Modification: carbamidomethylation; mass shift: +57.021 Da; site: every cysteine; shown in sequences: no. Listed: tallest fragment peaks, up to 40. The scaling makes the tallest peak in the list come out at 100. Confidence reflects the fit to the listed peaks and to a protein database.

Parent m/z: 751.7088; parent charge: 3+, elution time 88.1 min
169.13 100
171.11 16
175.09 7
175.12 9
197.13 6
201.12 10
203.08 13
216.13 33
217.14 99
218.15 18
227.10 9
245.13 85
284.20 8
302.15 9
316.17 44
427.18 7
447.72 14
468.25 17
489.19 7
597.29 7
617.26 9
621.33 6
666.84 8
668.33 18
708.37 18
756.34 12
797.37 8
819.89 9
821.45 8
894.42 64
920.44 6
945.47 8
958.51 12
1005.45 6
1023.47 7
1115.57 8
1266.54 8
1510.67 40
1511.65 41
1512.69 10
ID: LMAVLSKPFDEQPEAESYAK - very strong
Formula: C101H157N23O33S
Monoisotopic mass: 2252.1035 Da
Precursor error: +0.5 ppm
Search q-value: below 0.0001
Source protein: Protein nucleotidyltransferase YdiU (ydiU, Q1LM83)
Species: Cupriavidus metallidurans
Precursor neutral mass: 2252.105 Da
Residues the ladder does not order: L1-M2, V4-S6, P8-F9, D10-Q12, S17-Y18, A19-K20
Fragment annotation: internal-AV = 171.11, internal-MA-CO = 175.09, y2-NH3 = 201.12, internal-MA = 203.08, internal-SK = 216.13, a2 = 217.14, y2 = 218.15, internal-PE = 227.10, b2 = 245.13, internal-AVL = 284.20, internal-MAV = 302.15, b3 = 316.17, internal-PEAE = 427.18, y8(2+) = 447.72, y4 = 468.25, y5 = 597.29, internal-PFDEQ = 617.26, y6 = 668.33, y7 = 797.37, y14(2+) = 819.89, y8 = 894.42, y9-NH3 = 1005.45, y11 = 1266.54, y13 = 1510.67

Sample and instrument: Sample organism: Cupriavidus metallidurans CH34. The sample: medium: Tris-buffered mineral salt medium with sodium gluconate. Cleaved with trypsin. The mass spectrometer used was Orbitrap Exploris 480, with HCD as the fragmentation method.